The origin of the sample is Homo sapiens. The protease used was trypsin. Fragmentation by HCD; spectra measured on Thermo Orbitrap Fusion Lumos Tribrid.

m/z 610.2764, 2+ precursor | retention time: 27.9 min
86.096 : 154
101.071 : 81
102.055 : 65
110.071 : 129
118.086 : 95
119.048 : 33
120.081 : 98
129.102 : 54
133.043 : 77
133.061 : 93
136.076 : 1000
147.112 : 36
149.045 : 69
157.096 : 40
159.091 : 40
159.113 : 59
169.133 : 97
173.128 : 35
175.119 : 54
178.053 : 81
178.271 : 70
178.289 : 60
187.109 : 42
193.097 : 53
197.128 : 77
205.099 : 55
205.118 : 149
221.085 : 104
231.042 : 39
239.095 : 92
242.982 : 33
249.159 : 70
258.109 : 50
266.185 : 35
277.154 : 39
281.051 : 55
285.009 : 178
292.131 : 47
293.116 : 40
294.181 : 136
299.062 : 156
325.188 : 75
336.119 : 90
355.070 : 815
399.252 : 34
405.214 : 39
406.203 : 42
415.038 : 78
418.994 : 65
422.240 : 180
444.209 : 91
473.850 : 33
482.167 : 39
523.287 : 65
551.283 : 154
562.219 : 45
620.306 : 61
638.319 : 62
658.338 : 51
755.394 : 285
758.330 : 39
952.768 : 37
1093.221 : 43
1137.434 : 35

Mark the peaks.
136.076 immonium Y, 755.394 y7, 422.240 int PPVQ, 551.283 int PPVQE, 205.118 y2, 294.181 int PPV, 118.086 y1, 444.209 y4-H2O, 336.119 b3, 101.071 immonium Q, 325.188 int PVQ, 102.055 immonium E, 638.319 int PPVQES, 658.338 y6, 562.219 b5, 187.109 y2-H2O, 758.330 b7

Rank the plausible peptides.
1) DGYEPPVQESV	0.99

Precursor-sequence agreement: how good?
With a calculated m/z of 610.2775, the error comes to -1.8 ppm.

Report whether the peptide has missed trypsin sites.
None present.